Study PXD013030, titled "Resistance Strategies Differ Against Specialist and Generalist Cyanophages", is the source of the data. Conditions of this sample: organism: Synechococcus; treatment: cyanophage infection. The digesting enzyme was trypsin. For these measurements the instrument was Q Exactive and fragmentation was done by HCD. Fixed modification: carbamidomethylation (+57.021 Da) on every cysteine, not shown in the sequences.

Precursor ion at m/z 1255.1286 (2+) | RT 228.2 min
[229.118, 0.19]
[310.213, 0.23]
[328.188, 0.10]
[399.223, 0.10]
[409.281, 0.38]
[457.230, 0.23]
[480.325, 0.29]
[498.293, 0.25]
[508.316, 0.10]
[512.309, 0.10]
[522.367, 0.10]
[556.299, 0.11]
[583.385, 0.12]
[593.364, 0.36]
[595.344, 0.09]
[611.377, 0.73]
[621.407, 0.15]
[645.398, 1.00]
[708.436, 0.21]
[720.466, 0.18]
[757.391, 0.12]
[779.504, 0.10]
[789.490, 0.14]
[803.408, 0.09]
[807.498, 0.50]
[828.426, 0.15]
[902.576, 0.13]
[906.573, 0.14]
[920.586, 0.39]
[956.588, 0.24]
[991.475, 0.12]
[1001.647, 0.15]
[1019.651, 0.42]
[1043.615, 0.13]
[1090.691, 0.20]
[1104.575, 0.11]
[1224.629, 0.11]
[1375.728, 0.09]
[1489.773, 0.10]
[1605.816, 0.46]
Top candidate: FLAADPAAAYITGQVLQVDGGMVMA
Assignment confidence: 0.60
Measured neutral mass: 2508.243 Da
Labelled peaks: 828.43: b9+, 757.39: b8+, 1104.58: b11+, 1489.77: b15+